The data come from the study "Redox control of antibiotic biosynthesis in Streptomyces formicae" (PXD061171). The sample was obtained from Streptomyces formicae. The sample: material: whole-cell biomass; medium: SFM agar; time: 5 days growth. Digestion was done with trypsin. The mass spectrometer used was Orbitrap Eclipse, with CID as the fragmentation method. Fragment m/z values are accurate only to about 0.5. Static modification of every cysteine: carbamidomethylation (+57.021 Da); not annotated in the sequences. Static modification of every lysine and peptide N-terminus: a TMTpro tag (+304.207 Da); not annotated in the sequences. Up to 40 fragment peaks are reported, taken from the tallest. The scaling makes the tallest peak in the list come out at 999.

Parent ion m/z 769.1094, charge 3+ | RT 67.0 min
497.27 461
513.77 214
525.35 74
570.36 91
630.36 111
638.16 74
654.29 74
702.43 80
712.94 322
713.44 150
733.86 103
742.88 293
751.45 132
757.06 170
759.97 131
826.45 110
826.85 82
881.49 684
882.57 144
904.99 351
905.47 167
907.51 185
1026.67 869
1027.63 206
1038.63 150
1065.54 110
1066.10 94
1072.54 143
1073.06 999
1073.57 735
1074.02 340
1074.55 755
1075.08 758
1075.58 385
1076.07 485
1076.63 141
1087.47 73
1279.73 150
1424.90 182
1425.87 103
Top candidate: GYENLPSTLPKPPAGR
How sure: 0.99
PTMs: only the fixed ones | Chemical formula: C92[13C]14H171N23[15N]4O29 | Theoretical neutral mass: 2304.3087 Da | Precursor mass error: -1.0 ppm | Share of listed intensity explained: 40% | From protein: Phenylalanine--tRNA ligase beta subunit (pheT, A0A291Q3X9) | Protein positions: 482-497 | Protein's organism: Streptomyces formicae | Neutral mass: 2304.306 Da | Termini: one end was not made by the enzyme
Explained peaks:
1026.67,y7
881.49,b5
497.27,y5
904.99,b11²⁺
712.94,y11²⁺
513.77,y7²⁺ or y12³⁺
1027.63,y7 iso1
1424.90,y11
1279.73,b9
882.57,b5 iso1
751.45,b4-NH3
1065.54,b7
826.45,y13²⁺
1425.87,y11 iso1
1066.10,b15²⁺
570.36,y8²⁺
525.35,b2
654.29,b3